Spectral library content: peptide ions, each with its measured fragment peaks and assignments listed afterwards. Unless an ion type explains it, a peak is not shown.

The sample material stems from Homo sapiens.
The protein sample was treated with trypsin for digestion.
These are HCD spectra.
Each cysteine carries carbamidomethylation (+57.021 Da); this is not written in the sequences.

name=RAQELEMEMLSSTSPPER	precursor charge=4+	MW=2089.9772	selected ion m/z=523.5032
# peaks
498.268, 999 = y4+
485.250, 837 = b4+
727.375, 761 = b6+
860.418, 419 = y8+
585.299, 388 = y5+
249.638, 356 = y4++
261.091, 343 = internal EM
598.334, 292 = b5+
401.216, 289 = y3+
987.452, 244 = b8+
189.087, 206 = internal ST
773.379, 194 = y7+
175.120, 190 = y1+
858.420, 167 = b7+
686.347, 160 = y6+
1118.513, 144 = b9+
973.498, 132 = y9+
356.206, 126 = b3+
233.097, 124 = internal EM-CO
201.125, 119 = internal LS
481.245, 70 = y4-NH3+
200.104, 60 = internal AQ
494.234, 58 = b8++
570.340, 57 = a5+
243.134, 56 = internal EL
457.254, 51 = a4+
842.405, 48 = y8-H2O+
699.381, 48 = a6+
Estimated probability: 99%